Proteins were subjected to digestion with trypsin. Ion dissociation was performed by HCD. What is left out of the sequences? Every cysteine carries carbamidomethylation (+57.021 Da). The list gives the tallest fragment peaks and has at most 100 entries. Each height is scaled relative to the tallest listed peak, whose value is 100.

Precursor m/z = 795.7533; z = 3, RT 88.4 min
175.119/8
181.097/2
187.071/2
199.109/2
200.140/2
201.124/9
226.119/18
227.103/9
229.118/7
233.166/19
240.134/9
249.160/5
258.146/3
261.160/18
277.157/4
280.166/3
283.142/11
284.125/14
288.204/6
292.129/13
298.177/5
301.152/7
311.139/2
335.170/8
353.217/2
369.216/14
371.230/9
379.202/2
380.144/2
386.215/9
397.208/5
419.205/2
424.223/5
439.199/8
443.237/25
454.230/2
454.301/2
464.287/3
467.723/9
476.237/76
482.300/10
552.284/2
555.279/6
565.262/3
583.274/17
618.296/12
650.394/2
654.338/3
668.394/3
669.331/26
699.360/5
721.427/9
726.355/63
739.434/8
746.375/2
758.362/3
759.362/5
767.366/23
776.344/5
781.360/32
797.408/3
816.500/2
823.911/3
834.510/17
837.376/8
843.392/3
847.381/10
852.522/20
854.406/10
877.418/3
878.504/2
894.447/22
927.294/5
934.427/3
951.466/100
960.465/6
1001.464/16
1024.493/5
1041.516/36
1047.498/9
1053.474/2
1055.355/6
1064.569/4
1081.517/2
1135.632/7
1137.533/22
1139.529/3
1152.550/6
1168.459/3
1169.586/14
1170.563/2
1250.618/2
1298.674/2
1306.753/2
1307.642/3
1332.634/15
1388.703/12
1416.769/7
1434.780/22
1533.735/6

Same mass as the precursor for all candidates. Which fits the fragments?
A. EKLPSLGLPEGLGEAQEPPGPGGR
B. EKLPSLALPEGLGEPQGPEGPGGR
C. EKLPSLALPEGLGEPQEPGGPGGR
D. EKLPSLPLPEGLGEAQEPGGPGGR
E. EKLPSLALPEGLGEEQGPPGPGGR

The answer is B, EKLPSLALPEGLGEPQGPEGPGGR. Matched b and y ions per candidate: 8 for A, 23 for B, 21 for C, 9 for D and 19 for E.

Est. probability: 99%
Peak identities:
175.119  y1+
187.071  int EG
199.109  int PE-CO
201.124  int SL
226.119  int PQ
227.103  int PE
240.134  b2-H2O+
258.146  b2+
280.166  int LPS-H2O
283.142  int PQG
284.125  int PEG
298.177  int LPS
335.170  y7++
353.217  b3-H2O+
369.216  int PSLA
371.230  b3+
386.215  y4+
397.208  int LPEG
443.237  y5+
454.230  int PEGLG
467.723  y10-NH3++
476.237  y10++
482.300  int PSLAL
583.274  int PEGLGE
650.394  b6-H2O+
668.394  b6+
669.331  y7+
721.427  b7-H2O+
726.355  y8+
739.434  b7+
758.362  y16-H2O++
767.366  y16++
823.911  y17++
834.510  b8-H2O+
852.522  b8+
854.406  y9+
951.466  y10+
1064.569  y22++
1135.632  b11+
1137.533  y12+
1250.618  y13+
1307.642  y14+
1416.769  b14-H2O+
1434.780  b14+
1533.735  y16+